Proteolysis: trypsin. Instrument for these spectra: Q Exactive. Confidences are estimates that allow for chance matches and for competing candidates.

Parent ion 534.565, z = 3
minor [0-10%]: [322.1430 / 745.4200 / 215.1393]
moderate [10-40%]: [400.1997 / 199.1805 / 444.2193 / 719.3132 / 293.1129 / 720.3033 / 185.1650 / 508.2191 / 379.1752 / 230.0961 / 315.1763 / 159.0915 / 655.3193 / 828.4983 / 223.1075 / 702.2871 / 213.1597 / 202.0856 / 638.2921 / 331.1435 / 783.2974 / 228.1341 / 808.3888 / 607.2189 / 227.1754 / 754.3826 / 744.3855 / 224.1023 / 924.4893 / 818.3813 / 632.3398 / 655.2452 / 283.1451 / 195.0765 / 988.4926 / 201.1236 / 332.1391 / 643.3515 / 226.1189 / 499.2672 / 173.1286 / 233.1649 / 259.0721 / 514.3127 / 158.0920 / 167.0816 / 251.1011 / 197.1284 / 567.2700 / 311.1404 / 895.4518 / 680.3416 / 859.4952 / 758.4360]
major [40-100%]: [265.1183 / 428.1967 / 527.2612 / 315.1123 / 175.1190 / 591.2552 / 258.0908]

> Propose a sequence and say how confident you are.
* YEPC(+57.02)GLVQM(+15.99)EGM(+15.99)R | very high

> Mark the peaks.
| m/z | ion |
|---|---|
| 265.1183 | a2 |
| 428.1967 | PC(+57.02)GL internal |
| 527.2612 | PC(+57.02)GLV internal |
| 315.1123 | PC(+57.02)G internal |
| 175.1190 | y1 |
| 591.2552 | y5-CH4SO |
| 444.2193 | y4-CH4SO |
| 719.3132 | y6-CH4SO |
| 293.1129 | b2 |
| 720.3033 | b6 |
| 508.2191 | y4 |
| 379.1752 | y3 |
| 315.1763 | y3-CH4SO |
| 655.3193 | PC(+57.02)GLVQ internal |
| 702.2871 | b6-H2O |
| 331.1435 | C(+57.02)GL internal |
| 607.2189 | b5 |
| 818.3813 | y7-CH4SO |
| 988.4926 | y9-CH4SO |
| 158.0920 | y1-NH3 |

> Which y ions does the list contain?
y1, y3 and y4.

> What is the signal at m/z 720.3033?
For m/z 720.3033, the assignment is b6: the first 6 residues (YEPCGL), charge 1+.